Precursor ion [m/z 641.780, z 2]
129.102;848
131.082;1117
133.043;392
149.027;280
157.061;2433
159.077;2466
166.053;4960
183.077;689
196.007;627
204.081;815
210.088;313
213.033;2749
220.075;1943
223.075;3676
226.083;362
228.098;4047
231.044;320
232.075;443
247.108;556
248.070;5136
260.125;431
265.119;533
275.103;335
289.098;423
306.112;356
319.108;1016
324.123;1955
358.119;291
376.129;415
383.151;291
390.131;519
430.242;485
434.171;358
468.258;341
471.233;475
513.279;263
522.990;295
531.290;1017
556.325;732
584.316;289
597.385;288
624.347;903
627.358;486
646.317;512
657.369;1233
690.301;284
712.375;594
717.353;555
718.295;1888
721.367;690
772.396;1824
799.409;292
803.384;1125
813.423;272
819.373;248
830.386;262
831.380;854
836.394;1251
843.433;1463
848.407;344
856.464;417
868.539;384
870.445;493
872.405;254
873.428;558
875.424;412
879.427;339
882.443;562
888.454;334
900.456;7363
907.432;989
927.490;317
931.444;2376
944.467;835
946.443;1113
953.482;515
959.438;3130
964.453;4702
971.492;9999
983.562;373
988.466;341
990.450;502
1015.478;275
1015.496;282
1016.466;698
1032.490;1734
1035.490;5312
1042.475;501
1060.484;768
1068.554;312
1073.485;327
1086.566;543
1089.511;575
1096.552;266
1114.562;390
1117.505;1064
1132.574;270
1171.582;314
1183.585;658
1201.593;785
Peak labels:
| m/z | ion |
|---|---|
| 166.05 | y1 |
| 223.08 | y2 |
| 324.12 | y3 |
| 721.37 | y6 |
| 836.39 | y7 |
| 907.43 | y8 |
| 964.45 | y9 |
| 1035.49 | y10 |
| 248.07 | b2 |
| 319.11 | b3 |
| 376.13 | b4 |
| 718.30 | b7 |
| 831.38 | b8 |
| 959.44 | b9 |
| 1060.48 | b10 |
| 1117.51 | b11 |
| 159.08 | y2-CH4SO |
| 260.13 | y3-CH4SO |
| 306.11 | y3-H2O |
| 434.17 | y4-H2O |
| 657.37 | y6-CH4SO |
| 772.40 | y7-CH4SO |
| 819.37 | y7-NH3 |
| 843.43 | y8-CH4SO |
| 900.46 | y9-CH4SO |
| 946.44 | y9-H2O |
| 971.49 | y10-CH4SO |
| 358.12 | b4-H2O |
| 1042.48 | b10-H2O |
| 220.08 | a2 |
| 690.30 | a7 |
| 803.38 | a8 |
| 931.44 | a9 |
| 1032.49 | a10 |
| 1089.51 | a11 |
| 289.10 | internal-C[Carbamidomethyl]AG |
| 513.28 | internal-DRLQ |
| 133.04 | imm. C(cam) |
Best hit: SC[Carbamidomethyl]AGADRLQTGM[Oxidation]
Certainty: 99%
Alternatives: none in contention
Modified residues: carbamidomethylation on C2 and oxidation on M12
Chemical formula: C48H83N17O20S2
Cleavages seen: 10 of 11
Termini: one end was not made by the enzyme

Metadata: This one is from Caenorhabditis elegans. Sample conditions: strain: syp-4::ha(ie29); gfp::cosa-1(meIs8); genotype: HA-tagged SYP-4, GFP-tagged COSA-1; material: meiotic nuclei from germline; time: young adult (48 hours after L1); medium: peptone-enriched nematode growth medium with E. coli OP50; treatment: bait: anti-HA antibody (SYP-4::HA); extract: anti-HA immunoprecipitation, in-gel digestion. Enzymatic digestion was performed using chymotrypsin.